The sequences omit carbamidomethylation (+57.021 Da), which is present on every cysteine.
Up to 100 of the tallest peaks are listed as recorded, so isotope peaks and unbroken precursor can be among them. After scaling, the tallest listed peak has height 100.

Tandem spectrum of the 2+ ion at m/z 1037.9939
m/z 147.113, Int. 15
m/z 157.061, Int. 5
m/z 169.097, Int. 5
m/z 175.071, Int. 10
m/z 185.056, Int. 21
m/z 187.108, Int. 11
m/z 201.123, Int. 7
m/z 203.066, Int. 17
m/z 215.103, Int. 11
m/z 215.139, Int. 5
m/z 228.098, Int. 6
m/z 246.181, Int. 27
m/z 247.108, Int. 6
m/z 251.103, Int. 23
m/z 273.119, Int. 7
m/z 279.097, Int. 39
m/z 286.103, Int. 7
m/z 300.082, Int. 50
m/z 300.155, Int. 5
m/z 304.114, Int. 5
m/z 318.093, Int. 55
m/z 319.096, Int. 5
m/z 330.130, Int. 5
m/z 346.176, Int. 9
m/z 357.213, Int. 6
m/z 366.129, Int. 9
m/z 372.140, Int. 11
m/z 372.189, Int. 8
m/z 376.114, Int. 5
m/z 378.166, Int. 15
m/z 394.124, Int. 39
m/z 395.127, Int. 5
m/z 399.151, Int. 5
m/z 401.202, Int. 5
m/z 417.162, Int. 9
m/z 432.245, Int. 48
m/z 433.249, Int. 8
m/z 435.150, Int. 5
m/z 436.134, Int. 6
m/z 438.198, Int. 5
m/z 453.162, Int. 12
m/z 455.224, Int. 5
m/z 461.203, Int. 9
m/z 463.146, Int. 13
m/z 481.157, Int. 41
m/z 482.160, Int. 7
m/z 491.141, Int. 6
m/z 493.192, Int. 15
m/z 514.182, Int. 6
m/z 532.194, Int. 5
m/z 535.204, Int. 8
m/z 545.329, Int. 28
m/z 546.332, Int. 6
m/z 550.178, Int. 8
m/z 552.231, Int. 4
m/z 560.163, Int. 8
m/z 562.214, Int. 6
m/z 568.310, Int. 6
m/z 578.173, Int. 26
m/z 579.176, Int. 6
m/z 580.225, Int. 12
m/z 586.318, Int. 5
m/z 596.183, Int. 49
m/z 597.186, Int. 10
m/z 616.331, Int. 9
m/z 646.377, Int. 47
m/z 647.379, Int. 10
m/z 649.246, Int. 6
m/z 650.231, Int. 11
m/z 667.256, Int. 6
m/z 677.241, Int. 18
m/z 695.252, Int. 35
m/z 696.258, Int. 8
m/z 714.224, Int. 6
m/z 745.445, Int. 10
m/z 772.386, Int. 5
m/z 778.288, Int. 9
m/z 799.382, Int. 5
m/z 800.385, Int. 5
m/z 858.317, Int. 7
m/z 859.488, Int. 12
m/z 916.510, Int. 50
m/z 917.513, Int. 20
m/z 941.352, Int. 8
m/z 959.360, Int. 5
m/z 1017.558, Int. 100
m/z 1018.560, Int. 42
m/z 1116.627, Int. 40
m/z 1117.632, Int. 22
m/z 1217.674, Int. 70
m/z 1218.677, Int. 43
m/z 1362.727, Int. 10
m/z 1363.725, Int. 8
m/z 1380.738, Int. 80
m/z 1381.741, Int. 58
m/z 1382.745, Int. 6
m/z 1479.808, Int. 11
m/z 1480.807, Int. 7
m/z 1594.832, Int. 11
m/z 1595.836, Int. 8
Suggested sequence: DSDYDVYTVTGNVTLGEVK
Match probability: 99%
PTMs: none; Elemental formula: C90H139N21O35; Calculated monoisotopic mass: 2073.9742 Da; Bond coverage: 16 of 18; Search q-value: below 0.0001; Observed mass: 2073.973 Da; Order not shown by the fragments: D1-S2, G16-E17
Peak identities: 147.113 -> y1 | 246.181 -> y2 | 432.245 -> y4 | 545.329 -> y5 | 646.377 -> y6 | 745.445 -> y7 | 859.488 -> y8 | 916.510 -> y9 | 1017.558 -> y10 | 1116.627 -> y11 | 1217.674 -> y12 | 1380.738 -> y13 | 1479.808 -> y14 | 1594.832 -> y15 | 203.066 -> b2 | 318.093 -> b3 | 481.157 -> b4 | 596.183 -> b5 | 695.252 -> b6 | 858.317 -> b7 | 959.360 -> b8 | 357.213 -> y3-H2O | 1362.727 -> y13-H2O | 185.056 -> b2-H2O | 300.082 -> b3-H2O | 463.146 -> b4-H2O | 578.173 -> b5-H2O | 677.241 -> b6-H2O | 941.352 -> b8-H2O | 175.071 -> a2 | 453.162 -> a4 | 667.256 -> a6 | 187.108 -> internal DV-CO | 201.123 -> internal TV | 215.103 -> internal DV | 215.139 -> internal TL | 251.103 -> internal DY-CO | 273.119 -> internal TGN | 279.097 -> internal DY | 300.155 -> internal LGE | 366.129 -> internal SDY | 372.189 -> internal VTGN | 378.166 -> internal YDV | 394.124 -> internal DYD | 401.202 -> internal TLGE | 493.192 -> internal DYDV | 319.096 -> b3 isotope | 395.127 -> internal DYD isotope | 433.249 -> y4 isotope | 482.160 -> b4 isotope | 546.332 -> y5 isotope | 579.176 -> b5-H2O isotope | 597.186 -> b5 isotope | 647.379 -> y6 isotope | 696.258 -> b6 isotope | 917.513 -> y9 isotope | 1018.560 -> y10 isotope | 1117.632 -> y11 isotope | 1218.677 -> y12 isotope | 1363.725 -> y13-H2O isotope | 1381.741 -> y13 isotope | 1382.745 -> y13 2nd isotope | 1480.807 -> y14 isotope | 1595.836 -> y15 isotope

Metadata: Taxonomy: Aliivibrio salmonicida LFI1238. The sample: strain: LFI1238; medium: minimal medium with 1% beta-chitin as sole carbon source; time: mid-exponential phase. Proteins were subjected to digestion with trypsin. Acquired on Q Exactive with HCD.